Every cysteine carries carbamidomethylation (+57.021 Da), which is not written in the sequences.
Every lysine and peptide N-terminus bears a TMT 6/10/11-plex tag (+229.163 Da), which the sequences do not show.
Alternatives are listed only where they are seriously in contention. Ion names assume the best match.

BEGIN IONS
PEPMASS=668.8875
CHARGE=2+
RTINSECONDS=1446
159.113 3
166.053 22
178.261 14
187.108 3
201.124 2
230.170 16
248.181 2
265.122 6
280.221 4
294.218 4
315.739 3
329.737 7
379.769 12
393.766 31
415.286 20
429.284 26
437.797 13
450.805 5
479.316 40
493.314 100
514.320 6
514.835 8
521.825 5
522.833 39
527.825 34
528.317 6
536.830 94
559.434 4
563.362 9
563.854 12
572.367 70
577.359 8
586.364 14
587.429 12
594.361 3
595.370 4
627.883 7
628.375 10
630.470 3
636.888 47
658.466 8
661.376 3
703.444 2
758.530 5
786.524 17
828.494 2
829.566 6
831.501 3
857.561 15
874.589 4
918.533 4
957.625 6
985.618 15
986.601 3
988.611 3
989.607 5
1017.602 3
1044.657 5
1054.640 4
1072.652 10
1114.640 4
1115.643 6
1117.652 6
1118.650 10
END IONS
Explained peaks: 166.053 y1; 265.122 y2; 587.429 b1; 658.466 b2; 786.524 b3; 857.561 b4; 429.284 b4++; 985.618 b5; 493.314 b5++; 1072.652 b6; 536.830 b6++; 586.364 b7++; 201.124 y2-CH4SO; 1054.640 b6-H2O; 527.825 b6-H2O++; 528.317 b6-NH3++; 577.359 b7-H2O++; 559.434 a1; 630.470 a2; 758.530 a3; 829.566 a4; 957.625 a5; 1044.657 a6; 636.888 prec-CH4SO++; 159.113 int(SV-CO); 187.108 int(SV); 230.170 cleaved tag
Call: KAQAQSVM(ox)
Probability correct: 0.99
Formula: C51[13C]8H103N13[15N]2O17S
Calculated mass: 1335.7586 Da
Matched intensity: 56%
Bond coverage: 7 of 7
Measured neutral mass: 1335.760 Da
Order not shown by the fragments: none

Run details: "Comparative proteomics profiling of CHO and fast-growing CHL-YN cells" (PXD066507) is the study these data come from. The specimen is from Cricetulus griseus. Recorded for this sample: tmt channels: CHO-K1-IgG cells, CHL-YN-IgG cells, lung tissue (triplicates); fraction: 12. The proteins had been digested by trypsin. Note that the data were acquired on Orbitrap Fusion Lumos with HCD fragmentation.